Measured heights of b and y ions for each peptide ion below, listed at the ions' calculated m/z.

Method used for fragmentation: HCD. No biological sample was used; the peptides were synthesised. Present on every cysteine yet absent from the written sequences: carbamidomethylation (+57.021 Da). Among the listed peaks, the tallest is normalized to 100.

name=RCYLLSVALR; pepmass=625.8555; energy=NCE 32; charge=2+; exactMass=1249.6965
175.119;100 [y1]
288.203;5 [y2]
317.139;5 [b2]
353.689;2 [b5++]
359.240;2 [y3]
397.205;6 [b6++]
446.739;4 [b7++]
458.309;5 [y4]
480.202;4 [b3]
482.258;8 [b8++]
545.341;10 [y5]
547.805;2 [y9++]
593.286;9 [b4]
658.425;11 [y6]
706.370;12 [b5]
771.509;15 [y7]
793.403;19 [b6]
892.471;25 [b7]
934.572;23 [y8]
963.508;40 [b8]
1076.592;39 [b9]
1094.603;46 [y9]

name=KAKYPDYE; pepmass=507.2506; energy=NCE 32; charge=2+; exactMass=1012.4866
148.060;87 [y1]
200.139;14 [b2]
311.124;90 [y2]
328.234;11 [b3]
352.192;39 [b6++]
433.724;17 [b7++]
491.298;32 [b4]
523.203;100 [y4]
686.267;26 [y5]
703.377;66 [b6]
814.362;21 [y6]
866.441;27 [b7]
885.399;59 [y7]

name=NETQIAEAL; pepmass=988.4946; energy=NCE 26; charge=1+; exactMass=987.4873
203.139;2 [y2]
244.093;42 [b2]
332.182;3 [y3]
345.140;16 [b3]
473.199;88 [b4]
516.303;11 [y5]
586.283;100 [b5]
644.361;9 [y6]
657.320;59 [b6]
745.409;5 [y7]
786.363;58 [b7]
857.400;53 [b8]